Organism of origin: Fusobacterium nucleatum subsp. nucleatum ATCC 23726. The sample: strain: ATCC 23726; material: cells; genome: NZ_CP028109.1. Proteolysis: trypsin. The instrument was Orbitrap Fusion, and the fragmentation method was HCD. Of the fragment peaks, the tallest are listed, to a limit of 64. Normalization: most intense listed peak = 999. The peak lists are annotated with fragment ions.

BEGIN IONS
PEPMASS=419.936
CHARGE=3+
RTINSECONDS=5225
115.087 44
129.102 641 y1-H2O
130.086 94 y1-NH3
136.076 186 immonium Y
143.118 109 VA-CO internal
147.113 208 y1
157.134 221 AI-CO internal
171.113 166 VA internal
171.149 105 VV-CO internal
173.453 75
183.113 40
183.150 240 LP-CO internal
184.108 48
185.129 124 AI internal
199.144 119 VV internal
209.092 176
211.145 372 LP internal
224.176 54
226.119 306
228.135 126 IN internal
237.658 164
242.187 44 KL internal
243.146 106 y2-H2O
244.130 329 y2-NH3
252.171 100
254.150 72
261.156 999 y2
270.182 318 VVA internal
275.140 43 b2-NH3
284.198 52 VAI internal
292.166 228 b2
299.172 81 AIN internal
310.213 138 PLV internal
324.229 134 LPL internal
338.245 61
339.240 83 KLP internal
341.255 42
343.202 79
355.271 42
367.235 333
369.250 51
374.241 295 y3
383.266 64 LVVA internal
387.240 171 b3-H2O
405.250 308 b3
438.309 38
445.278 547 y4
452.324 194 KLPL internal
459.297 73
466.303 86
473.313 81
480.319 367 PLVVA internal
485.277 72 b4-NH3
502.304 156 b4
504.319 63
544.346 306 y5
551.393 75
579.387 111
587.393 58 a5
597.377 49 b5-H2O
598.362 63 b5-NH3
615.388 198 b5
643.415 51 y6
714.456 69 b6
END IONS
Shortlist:
- YKLPLVVAINK: very high
PTMs: none | Molecular formula: C61H104N14O14 | Calculated monoisotopic mass: 1256.7856 Da | Explained intensity: 79% | Bonds covered: 9 of 10 | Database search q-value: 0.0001 | From protein: Formate--tetrahydrofolate ligase (fhs, Q8RHF4) | Residues: 358-368 | Order taken from the database: Y1-K2